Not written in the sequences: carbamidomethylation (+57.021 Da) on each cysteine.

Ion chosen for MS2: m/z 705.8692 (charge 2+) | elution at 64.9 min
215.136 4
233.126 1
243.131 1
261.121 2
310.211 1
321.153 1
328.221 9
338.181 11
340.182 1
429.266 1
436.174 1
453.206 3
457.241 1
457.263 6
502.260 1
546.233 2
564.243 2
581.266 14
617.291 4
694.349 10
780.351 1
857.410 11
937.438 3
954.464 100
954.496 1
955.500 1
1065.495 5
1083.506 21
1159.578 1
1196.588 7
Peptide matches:
* TLLEPYIQDYR, probability 0.99
Modifications: none
Error: +3.4 ppm
Matched intensity: 96%
Bond coverage: 8 of 10
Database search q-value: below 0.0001
Protein match: Apolipoprotein A-I-2-like (LOC113058252, A0A6P6LEJ7)
Neutral mass: 1409.724 Da
Interpreted peaks:
- 215.136: b2
- 233.126: internal PY-CO
- 243.131: internal LE
- 261.121: internal PY
- 310.211: b3-H2O
- 321.153: y2-NH3
- 328.221: b3
- 338.181: y2
- 340.182: internal LEP
- 429.266: a4
- 453.206: y3
- 457.263: b4
- 502.260: internal PYIQ
- 564.243: y4-NH3
- 581.266: y4
- 617.291: internal PYIQD
- 694.349: y5
- 780.351: internal PYIQDY
- 857.410: y6
- 937.438: y7-NH3
- 954.464: y7
- 1065.495: y8-H2O
- 1083.506: y8
- 1196.588: y9

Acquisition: Protein cleavage by trypsin. The instrument in this experiment was timsTOF Pro.